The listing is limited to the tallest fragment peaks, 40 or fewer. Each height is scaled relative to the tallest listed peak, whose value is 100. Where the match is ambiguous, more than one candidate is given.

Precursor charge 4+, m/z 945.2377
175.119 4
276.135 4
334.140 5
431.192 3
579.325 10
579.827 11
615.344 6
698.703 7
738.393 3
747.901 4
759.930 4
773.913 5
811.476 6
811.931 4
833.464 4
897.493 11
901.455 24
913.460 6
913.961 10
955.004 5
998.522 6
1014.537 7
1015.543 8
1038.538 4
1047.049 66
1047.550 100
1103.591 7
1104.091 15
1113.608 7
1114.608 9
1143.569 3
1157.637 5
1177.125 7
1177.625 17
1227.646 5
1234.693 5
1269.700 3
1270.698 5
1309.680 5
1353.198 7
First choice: EVKPGFESTVSYTFLPSDQFAGRPFGLNIALAYR
Certainty: very likely, 90%
Molecular formula: C176H261N43O50 | Matched intensity: 64% | Taxon: Drosophila melanogaster
Fragment ions:
y1	175.119
y11	1234.693
y14++	759.930
y15++	833.464
y16++	897.493
y17++	955.004
y18++	998.522
y19++	1047.049
y20++	1103.591
y21++	1177.125
y22++	1227.646
y19-NH3++	1038.538
b11-H2O	1143.569
FAG internal	276.135
GFE internal	334.140
PGFE internal	431.192
y19++ isotope	1047.550
y20++ isotope	1104.091
y21++ isotope	1177.625

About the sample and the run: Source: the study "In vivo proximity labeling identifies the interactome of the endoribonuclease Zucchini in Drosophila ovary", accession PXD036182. The sample material stems from Drosophila melanogaster. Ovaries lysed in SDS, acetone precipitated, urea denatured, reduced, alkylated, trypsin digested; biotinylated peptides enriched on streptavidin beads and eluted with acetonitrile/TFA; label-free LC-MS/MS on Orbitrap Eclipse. Proteins were digested with trypsin. How were the spectra acquired? On Orbitrap Eclipse, using HCD.